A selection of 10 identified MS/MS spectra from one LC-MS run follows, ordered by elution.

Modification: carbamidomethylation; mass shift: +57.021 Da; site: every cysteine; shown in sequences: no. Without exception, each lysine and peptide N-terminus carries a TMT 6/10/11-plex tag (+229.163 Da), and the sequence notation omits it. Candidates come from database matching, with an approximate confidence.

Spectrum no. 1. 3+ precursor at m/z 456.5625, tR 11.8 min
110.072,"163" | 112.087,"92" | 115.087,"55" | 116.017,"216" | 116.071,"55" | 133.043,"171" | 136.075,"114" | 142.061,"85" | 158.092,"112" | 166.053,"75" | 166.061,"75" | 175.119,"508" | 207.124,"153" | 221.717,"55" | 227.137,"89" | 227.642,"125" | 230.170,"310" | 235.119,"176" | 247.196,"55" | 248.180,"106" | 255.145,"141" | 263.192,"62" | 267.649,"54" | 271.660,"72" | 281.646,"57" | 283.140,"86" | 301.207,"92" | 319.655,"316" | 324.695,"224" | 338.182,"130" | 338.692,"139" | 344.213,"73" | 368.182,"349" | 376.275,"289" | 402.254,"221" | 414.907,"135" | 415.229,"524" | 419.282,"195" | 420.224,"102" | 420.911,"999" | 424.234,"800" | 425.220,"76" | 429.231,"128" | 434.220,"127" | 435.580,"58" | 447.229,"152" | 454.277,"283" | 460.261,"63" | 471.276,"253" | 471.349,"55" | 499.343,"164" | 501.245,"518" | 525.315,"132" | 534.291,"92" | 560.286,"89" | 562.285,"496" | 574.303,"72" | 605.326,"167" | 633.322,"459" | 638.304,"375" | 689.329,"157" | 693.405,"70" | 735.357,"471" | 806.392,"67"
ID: ATCAPHYYR, probability 99%
Elemental formula: C58[13C]4H91N16[15N]O16S
Error: +0.1 ppm
Peak assignments: 110.072 [imm. H], 112.087 [imm. R-NH3], 133.043 [imm. C(cam)], 136.075 [imm. Y], 158.092 [y1-NH3], 175.119 [y1], 230.170 [intact tag], 301.207 [b1], 319.655 [y4++], 338.182 [y2], 368.182 [y5++], 402.254 [b2], 434.220 [b6++], 501.245 [y3], 534.291 [a3], 562.285 [b3], 605.326 [a4], 633.322 [b4], 638.304 [y4], 735.357 [y5], 806.392 [y6]

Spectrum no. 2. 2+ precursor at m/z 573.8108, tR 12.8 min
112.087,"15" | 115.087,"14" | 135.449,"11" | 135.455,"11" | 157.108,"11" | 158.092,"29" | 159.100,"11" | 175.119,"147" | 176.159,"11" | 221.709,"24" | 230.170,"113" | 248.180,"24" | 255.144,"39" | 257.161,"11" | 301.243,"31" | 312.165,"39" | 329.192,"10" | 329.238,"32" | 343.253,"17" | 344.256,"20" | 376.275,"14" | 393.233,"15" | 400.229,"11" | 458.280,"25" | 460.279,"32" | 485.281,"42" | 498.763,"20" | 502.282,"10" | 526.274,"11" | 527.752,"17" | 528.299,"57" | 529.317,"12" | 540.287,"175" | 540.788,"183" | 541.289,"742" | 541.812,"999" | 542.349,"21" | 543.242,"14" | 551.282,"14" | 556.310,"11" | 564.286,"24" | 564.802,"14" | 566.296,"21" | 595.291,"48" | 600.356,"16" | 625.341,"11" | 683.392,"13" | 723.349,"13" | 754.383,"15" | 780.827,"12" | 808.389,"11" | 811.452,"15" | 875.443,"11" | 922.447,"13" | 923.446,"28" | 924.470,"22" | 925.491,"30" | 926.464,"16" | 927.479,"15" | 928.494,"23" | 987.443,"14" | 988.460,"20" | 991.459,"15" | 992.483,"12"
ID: VEAAM[Oxidation]AGPR, probability 90%
Elemental formula: C45[13C]4H84N13[15N]O15S
Error: +0.4 ppm
Peak assignments: 112.087 [imm. R-NH3], 157.108 [y1-H2O], 158.092 [y1-NH3], 175.119 [y1], 230.170 [intact tag], 255.144 [y2-NH3], 301.243 [a1], 312.165 [y3-NH3], 329.192 [y3], 329.238 [b1], 400.229 [y4], 458.280 [b2], 529.317 [b3], 541.812 [parent-CH4SO++], 564.802 [parent-H2O++], 600.356 [b4], 625.341 [y7-CH4SO], 683.392 [b5-CH4SO], 754.383 [y8-CH4SO], 811.452 [b7-CH4SO], 875.443 [b7]

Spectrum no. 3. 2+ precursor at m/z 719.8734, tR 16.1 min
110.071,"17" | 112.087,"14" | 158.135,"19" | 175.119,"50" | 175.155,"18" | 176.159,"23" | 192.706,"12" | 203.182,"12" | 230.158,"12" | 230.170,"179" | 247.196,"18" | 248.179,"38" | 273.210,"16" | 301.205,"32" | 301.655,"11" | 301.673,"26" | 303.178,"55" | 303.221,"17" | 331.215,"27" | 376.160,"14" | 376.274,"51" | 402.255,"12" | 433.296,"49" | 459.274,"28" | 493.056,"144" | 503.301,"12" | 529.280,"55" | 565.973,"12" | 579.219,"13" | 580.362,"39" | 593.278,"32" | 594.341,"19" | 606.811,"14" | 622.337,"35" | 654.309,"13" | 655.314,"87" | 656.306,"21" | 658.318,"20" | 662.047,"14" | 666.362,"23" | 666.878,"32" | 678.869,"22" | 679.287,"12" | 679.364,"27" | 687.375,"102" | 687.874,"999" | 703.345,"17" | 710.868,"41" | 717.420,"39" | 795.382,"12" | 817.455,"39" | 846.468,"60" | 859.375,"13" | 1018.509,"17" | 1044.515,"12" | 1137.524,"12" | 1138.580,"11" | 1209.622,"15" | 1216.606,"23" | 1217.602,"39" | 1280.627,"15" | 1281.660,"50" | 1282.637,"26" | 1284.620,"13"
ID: TM[Oxidation]DEHFGK, probability 90%
Elemental formula: C57[13C]8H101N13[15N]2O19S
Error: -0.4 ppm
Peak assignments: 110.071 [imm. H], 230.170 [intact tag], 303.221 [a1], 331.215 [b1], 376.274 [y1], 433.296 [y2], 529.280 [b3-CH4SO], 580.362 [y3], 593.278 [b3], 658.318 [b4-CH4SO], 687.874 [parent-CH4SO++], 710.868 [parent-H2O++], 717.420 [y4], 795.382 [b5-CH4SO], 846.468 [y5], 859.375 [b5]

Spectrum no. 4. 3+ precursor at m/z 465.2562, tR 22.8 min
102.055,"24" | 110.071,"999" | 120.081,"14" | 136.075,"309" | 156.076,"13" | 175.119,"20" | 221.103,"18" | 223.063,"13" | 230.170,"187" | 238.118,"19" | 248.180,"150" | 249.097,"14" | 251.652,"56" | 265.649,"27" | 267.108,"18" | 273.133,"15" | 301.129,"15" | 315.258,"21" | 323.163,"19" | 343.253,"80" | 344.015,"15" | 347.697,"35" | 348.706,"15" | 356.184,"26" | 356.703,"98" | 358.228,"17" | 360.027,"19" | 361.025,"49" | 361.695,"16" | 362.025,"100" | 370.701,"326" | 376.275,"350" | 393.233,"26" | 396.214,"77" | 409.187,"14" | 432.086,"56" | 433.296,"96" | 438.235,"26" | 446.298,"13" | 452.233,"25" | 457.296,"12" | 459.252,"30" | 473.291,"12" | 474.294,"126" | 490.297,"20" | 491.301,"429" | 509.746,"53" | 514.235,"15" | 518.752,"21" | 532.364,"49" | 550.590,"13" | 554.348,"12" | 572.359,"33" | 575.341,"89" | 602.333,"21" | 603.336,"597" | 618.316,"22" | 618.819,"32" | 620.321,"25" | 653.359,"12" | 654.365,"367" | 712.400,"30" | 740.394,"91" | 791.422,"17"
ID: LMEHYDK, probability 99%
Elemental formula: C57[13C]8H102N12[15N]2O17S
Error: -0.7 ppm
Peak assignments: 102.055 [imm. E], 110.071 [imm. H], 136.075 [imm. Y], 230.170 [intact tag], 249.097 [int(EH-H2O)], 267.108 [int(EH)], 273.133 [int(HY-CO)], 301.129 [int(HY)], 315.258 [a1], 343.253 [b1], 361.695 [b4-H2O++], 370.701 [b4++], 376.275 [y1], 396.214 [y4++], 446.298 [a2], 452.233 [b5++], 459.252 [parent-H2O+++], 473.291 [y2-H2O], 474.294 [b2], 491.301 [y2], 509.746 [b6++], 575.341 [a3], 603.336 [b3], 654.365 [y3], 712.400 [a4], 740.394 [b4], 791.422 [y4]

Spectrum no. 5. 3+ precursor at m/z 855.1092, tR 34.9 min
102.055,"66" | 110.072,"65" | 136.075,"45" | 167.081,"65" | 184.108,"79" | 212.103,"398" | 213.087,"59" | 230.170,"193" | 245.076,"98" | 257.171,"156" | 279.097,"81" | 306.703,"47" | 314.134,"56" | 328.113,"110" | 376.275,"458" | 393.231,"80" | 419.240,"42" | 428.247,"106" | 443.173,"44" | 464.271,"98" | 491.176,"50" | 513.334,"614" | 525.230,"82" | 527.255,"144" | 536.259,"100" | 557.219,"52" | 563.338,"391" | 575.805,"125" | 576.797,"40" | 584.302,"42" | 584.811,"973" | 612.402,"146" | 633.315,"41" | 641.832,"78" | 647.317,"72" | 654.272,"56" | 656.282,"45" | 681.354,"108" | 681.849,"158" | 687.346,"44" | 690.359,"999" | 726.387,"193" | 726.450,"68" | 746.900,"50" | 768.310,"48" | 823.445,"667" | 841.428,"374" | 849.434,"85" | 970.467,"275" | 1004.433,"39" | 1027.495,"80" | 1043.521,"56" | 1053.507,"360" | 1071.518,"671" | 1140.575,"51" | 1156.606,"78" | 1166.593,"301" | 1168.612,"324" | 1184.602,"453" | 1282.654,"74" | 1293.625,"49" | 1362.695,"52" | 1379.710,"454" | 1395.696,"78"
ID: YAVYDETIPNPTDENVHK, probability 99%
Elemental formula: C109[13C]8H177N25[15N]2O37
Error: +1.9 ppm
Peak assignments: 102.055 [imm. E], 110.072 [imm. H], 136.075 [imm. Y], 184.108 [int(PN-CO)], 212.103 [int(PN)], 230.170 [intact tag], 245.076 [int(DE)], 257.171 [y2++], 279.097 [int(YD)], 306.703 [y3++], 314.134 [int(PTD)], 376.275 [y1], 393.231 [b1], 419.240 [y5-H2O++], 428.247 [y5++], 443.173 [int(PTDE)], 464.271 [b2], 513.334 [y2], 525.230 [int(PNPTD)], 557.219 [int(PTDEN)], 563.338 [b3], 575.805 [y8-H2O++], 584.811 [y8++], 612.402 [y3], 633.315 [y9-NH3++], 641.832 [y9++], 654.272 [int(PNPTDE)], 681.354 [y10-H2O++], 681.849 [y10-NH3++], 690.359 [y10++], 726.450 [y4], 746.900 [y11++], 841.428 [b5], 849.434 [parent-NH3+++], 970.467 [b6], 1043.521 [a7], 1053.507 [b7-H2O], 1071.518 [b7], 1156.606 [a8], 1166.593 [b8-H2O], 1168.612 [y8], 1184.602 [b8], 1282.654 [y9], 1379.710 [y10], 1395.696 [b10]

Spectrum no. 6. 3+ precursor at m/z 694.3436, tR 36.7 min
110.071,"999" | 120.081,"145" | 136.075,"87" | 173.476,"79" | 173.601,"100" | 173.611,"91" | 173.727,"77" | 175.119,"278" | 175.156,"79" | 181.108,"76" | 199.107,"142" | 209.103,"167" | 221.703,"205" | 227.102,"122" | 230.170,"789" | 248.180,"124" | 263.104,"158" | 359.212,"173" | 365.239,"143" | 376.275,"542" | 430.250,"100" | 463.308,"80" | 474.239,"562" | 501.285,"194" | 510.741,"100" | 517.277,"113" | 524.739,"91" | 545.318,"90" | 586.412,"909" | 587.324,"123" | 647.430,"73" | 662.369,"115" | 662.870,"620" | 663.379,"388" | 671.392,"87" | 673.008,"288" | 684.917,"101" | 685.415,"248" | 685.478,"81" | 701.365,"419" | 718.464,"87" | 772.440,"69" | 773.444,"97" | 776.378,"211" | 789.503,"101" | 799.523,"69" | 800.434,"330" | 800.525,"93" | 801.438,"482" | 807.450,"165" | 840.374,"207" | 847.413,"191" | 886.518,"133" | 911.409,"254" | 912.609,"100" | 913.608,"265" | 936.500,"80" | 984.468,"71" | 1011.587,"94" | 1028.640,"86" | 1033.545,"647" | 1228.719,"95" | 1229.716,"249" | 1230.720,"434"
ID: YM[Oxidation]ANDAHPEYVAWLR, probability 99%
Elemental formula: C92[13C]4H138N23[15N]O26S
Error: +2.4 ppm
Peak assignments: 110.071 [imm. H], 136.075 [imm. Y], 175.119 [y1], 230.170 [intact tag], 365.239 [a1], 517.277 [y8++], 524.739 [b7++], 545.318 [y4], 673.008 [parent-CH4SO+++], 776.378 [b5-CH4SO], 807.450 [y6], 840.374 [b5], 847.413 [b6-CH4SO], 911.409 [b6], 936.500 [y7], 984.468 [b7-CH4SO], 1033.545 [y8]
Likely co-fragmented peptide: EDLNVPLK (2+), giving 376.275 [y1], 474.239 [b2], 586.412 [y3], 587.324 [b3], 685.478 [y4], 701.365 [b4], 799.523 [y5], 800.434 [b5], 912.609 [y6]

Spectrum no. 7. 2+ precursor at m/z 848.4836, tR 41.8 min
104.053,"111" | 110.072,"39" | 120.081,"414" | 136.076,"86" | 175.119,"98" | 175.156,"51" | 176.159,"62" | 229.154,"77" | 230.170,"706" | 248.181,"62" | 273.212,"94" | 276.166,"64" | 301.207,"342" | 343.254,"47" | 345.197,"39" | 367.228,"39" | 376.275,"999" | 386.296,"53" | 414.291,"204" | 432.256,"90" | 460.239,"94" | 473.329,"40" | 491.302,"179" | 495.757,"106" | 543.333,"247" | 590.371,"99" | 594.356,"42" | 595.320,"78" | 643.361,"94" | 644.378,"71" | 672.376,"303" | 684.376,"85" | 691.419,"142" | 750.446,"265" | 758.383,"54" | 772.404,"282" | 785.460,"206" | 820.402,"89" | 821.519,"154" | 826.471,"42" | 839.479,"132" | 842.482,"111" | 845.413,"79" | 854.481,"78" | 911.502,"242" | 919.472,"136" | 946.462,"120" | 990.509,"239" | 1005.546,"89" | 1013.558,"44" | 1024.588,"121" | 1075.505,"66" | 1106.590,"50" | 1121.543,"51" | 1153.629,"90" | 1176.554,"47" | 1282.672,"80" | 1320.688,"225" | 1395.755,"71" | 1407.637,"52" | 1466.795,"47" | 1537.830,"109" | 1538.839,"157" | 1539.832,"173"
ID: ALEELGYTVDK, probability 99%
Elemental formula: C71[13C]8H128N14[15N]2O24
Error: +1.8 ppm
Peak assignments: 136.076 [imm. Y], 230.170 [intact tag], 273.212 [a1], 301.207 [b1], 376.275 [y1], 386.296 [a2], 414.291 [b2], 491.302 [y2], 543.333 [b3], 590.371 [y3], 644.378 [a4], 672.376 [b4], 691.419 [y4], 785.460 [b5], 839.479 [parent-H2O++], 842.482 [b6], 854.481 [y5], 911.502 [y6], 1005.546 [b7], 1024.588 [y7], 1106.590 [b8], 1153.629 [y8], 1282.672 [y9], 1320.688 [b10], 1395.755 [y10]

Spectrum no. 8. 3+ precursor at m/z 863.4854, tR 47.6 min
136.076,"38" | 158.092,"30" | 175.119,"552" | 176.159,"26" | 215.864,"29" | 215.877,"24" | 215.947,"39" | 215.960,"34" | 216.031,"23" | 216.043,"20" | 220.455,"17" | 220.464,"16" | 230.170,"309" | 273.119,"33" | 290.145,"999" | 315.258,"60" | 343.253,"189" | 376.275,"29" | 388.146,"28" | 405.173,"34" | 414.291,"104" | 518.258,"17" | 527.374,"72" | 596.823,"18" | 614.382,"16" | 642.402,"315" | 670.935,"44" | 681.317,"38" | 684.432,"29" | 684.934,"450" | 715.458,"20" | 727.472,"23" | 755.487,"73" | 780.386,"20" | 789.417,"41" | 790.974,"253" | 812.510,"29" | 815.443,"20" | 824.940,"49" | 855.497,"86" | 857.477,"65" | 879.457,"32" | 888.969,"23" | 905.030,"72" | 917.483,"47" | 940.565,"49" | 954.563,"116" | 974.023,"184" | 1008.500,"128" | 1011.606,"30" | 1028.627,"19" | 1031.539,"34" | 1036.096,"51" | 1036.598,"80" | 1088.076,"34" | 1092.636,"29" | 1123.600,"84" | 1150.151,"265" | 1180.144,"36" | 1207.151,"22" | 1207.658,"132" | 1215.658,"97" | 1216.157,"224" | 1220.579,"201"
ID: LALDIGQAKPDEVVYIDDR, probability 99%
Elemental formula: C110[13C]8H192N26[15N]2O36
Error: +3.1 ppm
Peak assignments: 136.076 [imm. Y], 158.092 [y1-NH3], 175.119 [y1], 230.170 [intact tag], 273.119 [y2-NH3], 290.145 [y2], 315.258 [a1], 343.253 [b1], 388.146 [y3-NH3], 405.173 [y3], 414.291 [b2], 518.258 [y4], 527.374 [b3], 614.382 [int(GQAK)], 642.402 [b4], 681.317 [y5], 684.934 [b9++], 755.487 [b5], 780.386 [y6], 789.417 [y11++], 790.974 [b11++], 812.510 [b6], 824.940 [y12++], 855.497 [b12++], 857.477 [parent-H2O+++], 879.457 [y7], 888.969 [y13++], 905.030 [b13++], 917.483 [y14++], 940.565 [b7], 954.563 [b14++], 974.023 [y15++], 1008.500 [y8], 1011.606 [b8], 1031.539 [y16++], 1036.096 [b15++], 1036.598 [b15++ 13C], 1088.076 [y17++], 1092.636 [b16++], 1123.600 [y18++], 1150.151 [b17++], 1207.658 [b18++], 1220.579 [y10]

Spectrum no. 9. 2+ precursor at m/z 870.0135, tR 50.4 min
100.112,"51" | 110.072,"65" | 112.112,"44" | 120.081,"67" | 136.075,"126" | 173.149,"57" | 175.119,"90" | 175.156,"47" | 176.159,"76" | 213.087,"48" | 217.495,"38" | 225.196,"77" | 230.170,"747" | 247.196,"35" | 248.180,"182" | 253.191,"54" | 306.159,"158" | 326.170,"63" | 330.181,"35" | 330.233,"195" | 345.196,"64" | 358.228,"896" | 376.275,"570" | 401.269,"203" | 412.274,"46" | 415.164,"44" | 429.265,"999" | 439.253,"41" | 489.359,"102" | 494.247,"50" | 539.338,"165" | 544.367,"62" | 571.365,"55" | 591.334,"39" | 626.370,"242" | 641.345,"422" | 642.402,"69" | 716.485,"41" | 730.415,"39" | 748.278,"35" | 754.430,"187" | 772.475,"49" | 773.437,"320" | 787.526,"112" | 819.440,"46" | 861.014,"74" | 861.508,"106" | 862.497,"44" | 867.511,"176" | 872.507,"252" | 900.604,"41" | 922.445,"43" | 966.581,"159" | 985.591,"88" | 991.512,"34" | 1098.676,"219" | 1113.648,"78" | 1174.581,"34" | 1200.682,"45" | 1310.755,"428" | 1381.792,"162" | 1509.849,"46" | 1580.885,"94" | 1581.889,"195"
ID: QAPDLIVFSYK, probability 99%
Elemental formula: C77[13C]8H133N15[15N]2O21
Error: +3.1 ppm
Peak assignments: 120.081 [imm. F], 136.075 [imm. Y], 213.087 [int(PD)], 230.170 [intact tag], 326.170 [int(PDL)], 330.233 [a1], 358.228 [b1], 376.275 [y1], 401.269 [a2], 429.265 [b2], 439.253 [int(PDLI)], 539.338 [y2], 626.370 [y3], 641.345 [b4], 754.430 [b5], 773.437 [y4], 867.511 [b6], 872.507 [y5], 966.581 [b7], 985.591 [y6], 1098.676 [y7], 1113.648 [b8], 1200.682 [b9], 1310.755 [y9], 1381.792 [y10]

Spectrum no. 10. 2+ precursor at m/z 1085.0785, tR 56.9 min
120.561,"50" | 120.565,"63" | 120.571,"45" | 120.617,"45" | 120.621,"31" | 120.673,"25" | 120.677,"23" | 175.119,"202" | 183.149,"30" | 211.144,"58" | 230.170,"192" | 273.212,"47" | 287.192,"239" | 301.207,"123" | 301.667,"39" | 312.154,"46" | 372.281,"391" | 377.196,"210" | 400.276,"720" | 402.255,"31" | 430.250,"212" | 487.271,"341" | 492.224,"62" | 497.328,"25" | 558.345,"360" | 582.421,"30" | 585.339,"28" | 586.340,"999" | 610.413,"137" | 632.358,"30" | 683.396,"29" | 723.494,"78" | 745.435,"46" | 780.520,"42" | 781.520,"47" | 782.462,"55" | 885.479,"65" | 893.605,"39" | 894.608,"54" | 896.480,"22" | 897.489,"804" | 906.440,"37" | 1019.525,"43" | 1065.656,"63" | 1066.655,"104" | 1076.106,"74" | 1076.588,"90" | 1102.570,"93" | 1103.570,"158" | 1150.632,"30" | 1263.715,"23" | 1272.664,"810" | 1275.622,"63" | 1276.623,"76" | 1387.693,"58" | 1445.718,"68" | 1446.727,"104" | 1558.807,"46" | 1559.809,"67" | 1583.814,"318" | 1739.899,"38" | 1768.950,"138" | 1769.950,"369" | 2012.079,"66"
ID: AEGVPVDPGVIATLEDMAR, probability 99%
Elemental formula: C91[13C]4H158N23[15N]O31S
Error: +3.4 ppm
Peak assignments: 175.119 [y1], 230.170 [intact tag], 273.212 [a1], 301.207 [b1], 312.154 [int(PVD)], 377.196 [y3], 402.255 [a2], 430.250 [b2], 487.271 [b3], 492.224 [y4], 558.345 [a4], 586.340 [b4], 683.396 [b5], 782.462 [b6], 897.489 [b7], 906.440 [y8], 1019.525 [y9], 1150.632 [b10], 1263.715 [b11], 1272.664 [y12], 1387.693 [y13], 1583.814 [y15], 1739.899 [y17]

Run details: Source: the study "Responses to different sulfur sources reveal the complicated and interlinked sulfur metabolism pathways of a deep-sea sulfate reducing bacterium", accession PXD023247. Species sampled: Oceanidesulfovibrio marinus. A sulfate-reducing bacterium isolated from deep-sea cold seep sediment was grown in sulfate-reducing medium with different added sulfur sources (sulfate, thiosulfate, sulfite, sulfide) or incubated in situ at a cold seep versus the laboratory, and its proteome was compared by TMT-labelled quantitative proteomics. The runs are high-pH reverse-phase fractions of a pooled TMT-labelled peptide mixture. Recorded for this sample: run type: fraction series; strain: CS1; material: cells. Cleavage enzyme: trypsin. Fragmentation was carried out by HCD, with Q Exactive Plus as the instrument.